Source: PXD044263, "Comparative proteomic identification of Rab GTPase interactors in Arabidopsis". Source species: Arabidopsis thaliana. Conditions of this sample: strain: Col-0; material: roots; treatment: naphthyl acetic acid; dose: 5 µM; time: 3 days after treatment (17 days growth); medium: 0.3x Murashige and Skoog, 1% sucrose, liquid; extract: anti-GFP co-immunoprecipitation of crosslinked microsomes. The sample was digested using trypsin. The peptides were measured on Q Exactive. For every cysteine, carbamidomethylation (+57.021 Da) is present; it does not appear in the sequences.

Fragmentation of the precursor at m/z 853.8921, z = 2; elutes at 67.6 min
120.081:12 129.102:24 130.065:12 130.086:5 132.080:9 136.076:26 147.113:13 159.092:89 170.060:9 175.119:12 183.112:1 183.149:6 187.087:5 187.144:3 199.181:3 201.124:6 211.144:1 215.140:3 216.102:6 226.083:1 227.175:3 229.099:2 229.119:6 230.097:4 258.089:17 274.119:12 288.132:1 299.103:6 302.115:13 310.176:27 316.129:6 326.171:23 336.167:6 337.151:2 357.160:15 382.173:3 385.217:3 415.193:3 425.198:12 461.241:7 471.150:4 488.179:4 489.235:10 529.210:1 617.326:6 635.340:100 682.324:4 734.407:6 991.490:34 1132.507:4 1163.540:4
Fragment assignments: 147.113 is y1, 310.176 is y2, 425.198 is y3, 635.340 is y5, 734.407 is y6, 991.490 is y8, 1163.540 is y10, 229.119 is b2, 415.193 is b3, 129.102 is y1-H2O, 130.086 is y1-NH3, 617.326 is y5-H2O, 201.124 is a2, 183.149 is PL-CO internal, 211.144 is PL internal, 230.097 is PC-CO internal, 258.089 is PC internal, 274.119 is DW-CO internal, 288.132 is WE-CO internal, 302.115 is DW internal, 316.129 is WE internal, 326.171 is PLD internal, 357.160 is PCV internal, 488.179 is DWEG internal, 489.235 is PLDY internal, 682.324 is PCVPLD internal, 136.076 is immonium Y, 159.092 is immonium W
Candidates, best first:
#1 IDWEGDPCVPLDYK [secure, 99%]
PTMs: only the fixed ones; Calculated monoisotopic mass: 1705.7658 Da; Precursor error: +2.3 ppm; Intensity explained: 80%; Cleavages seen: 9 of 13; Precursor neutral mass: 1705.770 Da; Residues the ladder does not order: I1-D2, G5-D6, P7-C8, P10-L11